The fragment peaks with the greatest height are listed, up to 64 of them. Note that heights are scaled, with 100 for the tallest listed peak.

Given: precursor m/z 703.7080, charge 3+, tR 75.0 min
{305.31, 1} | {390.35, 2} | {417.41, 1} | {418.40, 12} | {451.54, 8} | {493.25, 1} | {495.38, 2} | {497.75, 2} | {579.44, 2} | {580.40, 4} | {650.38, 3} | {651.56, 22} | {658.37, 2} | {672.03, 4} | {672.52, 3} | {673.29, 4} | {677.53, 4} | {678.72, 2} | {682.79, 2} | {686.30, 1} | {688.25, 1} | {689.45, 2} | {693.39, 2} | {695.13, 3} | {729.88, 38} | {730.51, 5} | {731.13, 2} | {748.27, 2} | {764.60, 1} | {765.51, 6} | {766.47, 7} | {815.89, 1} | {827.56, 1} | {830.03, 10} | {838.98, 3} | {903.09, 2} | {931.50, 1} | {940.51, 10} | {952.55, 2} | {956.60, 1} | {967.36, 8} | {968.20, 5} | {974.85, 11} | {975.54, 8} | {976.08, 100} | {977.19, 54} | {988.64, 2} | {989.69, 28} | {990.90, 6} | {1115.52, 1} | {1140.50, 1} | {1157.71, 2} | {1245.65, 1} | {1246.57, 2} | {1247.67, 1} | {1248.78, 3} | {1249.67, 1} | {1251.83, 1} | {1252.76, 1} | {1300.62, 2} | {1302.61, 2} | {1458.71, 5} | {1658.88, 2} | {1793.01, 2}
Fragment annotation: y1 +K[+304.2071] = 451.54, y2 +E = 580.40, y3 +A = 651.56, y4 +D = 766.47, y5 +W = 952.55, b1 +[+304.2071]-I = 418.40, b6 = 1157.71, b6 2+ = 579.44, b7 2+ +W = 672.52, b8 +D = 1458.71, b8 2+ = 729.88, b9 2+ +A = 765.51, b10 +E = 1658.88, b10 2+ = 830.03, a1 = 390.35
Rank 1: [+304.2071]-IRPYC[+57.0215]YWDAEK[+304.2071]
Conf.: 99%
Close rivals: none
Modifications: a TMTpro tag on the N-terminus, carbamidomethylation on C5 and a TMTpro tag on K11
Calculated monoisotopic mass: 2108.1010 Da
Matched intensity: 29%
Bonds covered: 6 of 10
Protein match: Aspartate aminotransferase, cytoplasmic (Got1, P05201)
Location: 156-166
Precursor neutral mass: 2108.102 Da
Order not shown by the fragments: R2-Y6

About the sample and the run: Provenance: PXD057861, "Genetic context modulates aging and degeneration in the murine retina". The sample was taken from Mus musculus. Recorded for this sample: material: retina; mixed conditions: nine mouse strains at 4, 12 and 18 months, both sexes, plus pooled carrier channel. Peptides were generated by digestion with trypsin. Fragment spectra were generated by CID and measured on Orbitrap Eclipse. Fragment tolerance: 0.5 m/z.